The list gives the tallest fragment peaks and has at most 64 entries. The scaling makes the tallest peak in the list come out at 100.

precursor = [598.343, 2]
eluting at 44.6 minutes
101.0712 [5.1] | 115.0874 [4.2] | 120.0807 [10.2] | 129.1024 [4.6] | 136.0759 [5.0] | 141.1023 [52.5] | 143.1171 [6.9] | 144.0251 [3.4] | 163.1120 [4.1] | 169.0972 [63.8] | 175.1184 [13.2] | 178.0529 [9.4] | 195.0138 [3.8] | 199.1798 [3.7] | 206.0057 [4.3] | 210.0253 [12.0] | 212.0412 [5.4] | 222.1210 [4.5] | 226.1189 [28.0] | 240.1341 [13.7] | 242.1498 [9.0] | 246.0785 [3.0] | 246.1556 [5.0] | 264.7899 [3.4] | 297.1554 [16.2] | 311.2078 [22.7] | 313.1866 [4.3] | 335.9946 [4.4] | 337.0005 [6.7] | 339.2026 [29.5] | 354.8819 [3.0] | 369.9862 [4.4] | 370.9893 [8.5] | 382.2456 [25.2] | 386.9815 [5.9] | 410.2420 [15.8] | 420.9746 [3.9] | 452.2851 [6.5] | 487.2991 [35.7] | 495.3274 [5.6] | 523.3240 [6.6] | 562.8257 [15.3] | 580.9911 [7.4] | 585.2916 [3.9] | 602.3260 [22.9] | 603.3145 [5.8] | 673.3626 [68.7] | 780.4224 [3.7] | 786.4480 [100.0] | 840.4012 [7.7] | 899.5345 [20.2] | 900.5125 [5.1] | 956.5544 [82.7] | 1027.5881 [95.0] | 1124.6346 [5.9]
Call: APAGLLADQLAR
Reliability: 99%
Could also be: none found
Bond coverage: 10 of 11
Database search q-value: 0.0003
Neutral mass: 1194.671 Da
Stretches of unproven order: Q9-L10
Ions assigned:
| m/z | ion |
|---|---|
| 175.1184 | y(1)+ |
| 246.1556 | y(2)+ |
| 487.2991 | y(4)+ |
| 602.3260 | y(5)+ |
| 673.3626 | y(6)+ |
| 786.4480 | y(7)+ |
| 899.5345 | y(8)+ |
| 956.5544 | y(9)+ |
| 1027.5881 | y(10)+ |
| 1124.6346 | y(11)+ |
| 562.8257 | y(11)++ |
| 169.0972 | b(2)+ |
| 240.1341 | b(3)+ |
| 297.1554 | b(4)+ |
| 410.2420 | b(5)+ |
| 523.3240 | b(6)+ |
| 222.1210 | b(3)-H2O+ |
| 141.1023 | a(2)+ |
| 382.2456 | a(5)+ |
| 495.3274 | a(6)+ |
| 226.1189 | internal PAG |
| 242.1498 | internal QL |
| 313.1866 | internal QLA |
| 339.2026 | internal PAGL |
| 452.2851 | internal PAGLL |
| 101.0712 | Q immonium |

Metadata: The protein sample was treated with trypsin for digestion. Data were collected with HCD fragmentation on Q Exactive.